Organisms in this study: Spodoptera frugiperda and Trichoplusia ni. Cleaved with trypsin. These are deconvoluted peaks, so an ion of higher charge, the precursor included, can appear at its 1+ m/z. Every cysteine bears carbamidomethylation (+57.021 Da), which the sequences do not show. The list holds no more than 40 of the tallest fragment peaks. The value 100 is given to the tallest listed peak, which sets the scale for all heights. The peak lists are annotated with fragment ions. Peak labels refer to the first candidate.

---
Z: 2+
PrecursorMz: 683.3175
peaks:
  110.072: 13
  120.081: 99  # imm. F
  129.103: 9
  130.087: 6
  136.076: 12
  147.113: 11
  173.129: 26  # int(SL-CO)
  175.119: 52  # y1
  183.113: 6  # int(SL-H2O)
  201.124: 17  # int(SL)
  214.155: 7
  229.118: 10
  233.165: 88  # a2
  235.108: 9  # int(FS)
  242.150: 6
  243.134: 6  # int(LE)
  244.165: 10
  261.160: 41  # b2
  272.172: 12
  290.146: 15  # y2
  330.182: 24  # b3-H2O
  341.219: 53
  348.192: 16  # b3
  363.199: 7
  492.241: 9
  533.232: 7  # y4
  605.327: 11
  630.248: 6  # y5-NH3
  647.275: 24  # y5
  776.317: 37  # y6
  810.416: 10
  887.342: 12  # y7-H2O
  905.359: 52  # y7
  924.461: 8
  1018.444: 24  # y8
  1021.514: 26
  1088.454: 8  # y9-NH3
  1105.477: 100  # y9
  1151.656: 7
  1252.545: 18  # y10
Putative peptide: IFSLEENNEDR
Match probability: 99%
Molecular formula: C57H88N16O23; Share of listed intensity explained: 75%; Bonds covered: 9 of 10